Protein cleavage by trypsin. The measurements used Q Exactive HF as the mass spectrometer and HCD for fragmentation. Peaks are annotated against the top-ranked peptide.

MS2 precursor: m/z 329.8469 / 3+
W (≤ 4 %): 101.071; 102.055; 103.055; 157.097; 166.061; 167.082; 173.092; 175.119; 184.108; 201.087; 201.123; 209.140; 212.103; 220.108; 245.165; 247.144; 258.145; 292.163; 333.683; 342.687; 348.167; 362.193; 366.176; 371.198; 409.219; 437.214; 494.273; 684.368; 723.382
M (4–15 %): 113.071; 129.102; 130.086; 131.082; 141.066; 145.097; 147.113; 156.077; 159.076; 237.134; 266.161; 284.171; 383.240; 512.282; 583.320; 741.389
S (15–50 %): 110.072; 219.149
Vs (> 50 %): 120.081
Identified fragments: 102.055 -> Imm-E, 110.072 -> Imm-H, 120.081 -> Imm-F, 129.102 -> y1-H2O, 130.086 -> y1-NH3, 131.082 -> internal GT-CO, 141.066 -> internal GT-H2O, 145.097 -> internal TA-CO, 147.113 -> y1, 157.097 -> internal VG, 159.076 -> internal GT, 173.092 -> internal TA, 201.087 -> internal AE, 209.140 -> internal VH-CO, 219.149 -> a2, 237.134 -> internal VH, 247.144 -> b2, 258.145 -> internal VGT, 266.161 -> y2-H2O, 284.171 -> y2, 292.163 -> y5++, 333.683 -> y6-H2O++, 342.687 -> y6++, 348.167 -> internal EVH-H2O, 362.193 -> y7-H2O++, 366.176 -> internal EVH, 371.198 -> y7++, 383.240 -> y3, 437.214 -> internal AEVH, 494.273 -> y4-H2O, 512.282 -> y4, 583.320 -> y5, 684.368 -> y6, 723.382 -> y7-H2O, 741.389 -> y7
Candidate: FVGTAEVHK
Confidence in the match: high, 99%
Alternative assignments: n/a
PTMs: none; Molecular formula: C45H70N12O13; Mass error: +0.3 ppm; Intensity explained: 90%; Backbone bonds with an ion: 7 of 8; Precursor neutral mass: 986.519 Da; Order not shown by the fragments: F1-V2